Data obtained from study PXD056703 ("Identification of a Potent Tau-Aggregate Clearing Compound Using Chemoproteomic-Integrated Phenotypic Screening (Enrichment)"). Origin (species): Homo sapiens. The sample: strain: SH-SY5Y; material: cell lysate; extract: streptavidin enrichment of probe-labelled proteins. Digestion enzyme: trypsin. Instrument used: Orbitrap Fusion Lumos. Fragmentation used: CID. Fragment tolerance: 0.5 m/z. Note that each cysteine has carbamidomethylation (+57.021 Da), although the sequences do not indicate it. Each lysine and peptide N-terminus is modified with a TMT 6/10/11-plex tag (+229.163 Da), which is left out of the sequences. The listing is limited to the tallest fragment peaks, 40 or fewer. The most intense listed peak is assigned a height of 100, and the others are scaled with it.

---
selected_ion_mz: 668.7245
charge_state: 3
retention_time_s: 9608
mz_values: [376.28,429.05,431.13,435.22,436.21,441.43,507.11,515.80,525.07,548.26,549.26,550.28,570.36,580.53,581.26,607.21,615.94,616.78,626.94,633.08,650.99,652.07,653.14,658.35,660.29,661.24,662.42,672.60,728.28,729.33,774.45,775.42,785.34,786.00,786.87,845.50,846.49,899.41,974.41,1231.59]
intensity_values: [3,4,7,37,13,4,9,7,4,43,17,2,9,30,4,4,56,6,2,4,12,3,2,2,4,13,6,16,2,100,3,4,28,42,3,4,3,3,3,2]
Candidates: {"AVESITSLEAIIIPYR": 0.99}
Formula: C89[13C]4H155N20[15N]O27
Calculated mass: 2003.1506 Da
Mass error: +0.5 ppm
Intensity explained: 72%
Cleavages seen: 6 of 15
Organism: Homo sapiens
Residues whose order the peaks leave open: A1-L8, P14-R16
Identified fragments: 435.22 -> y3; 436.21 -> y3 isotope; 515.80 -> b8++; 548.26 -> y4; 549.26 -> y4 isotope; 580.53 -> b9++; 615.94 -> b10++; 661.24 -> y5; 662.42 -> y5 isotope; 672.60 -> b11++; 729.33 -> b5 or b12++; 774.45 -> y6; 785.34 -> b13++; 845.50 -> y7; 899.41 -> b7-H2O; 974.41 -> y8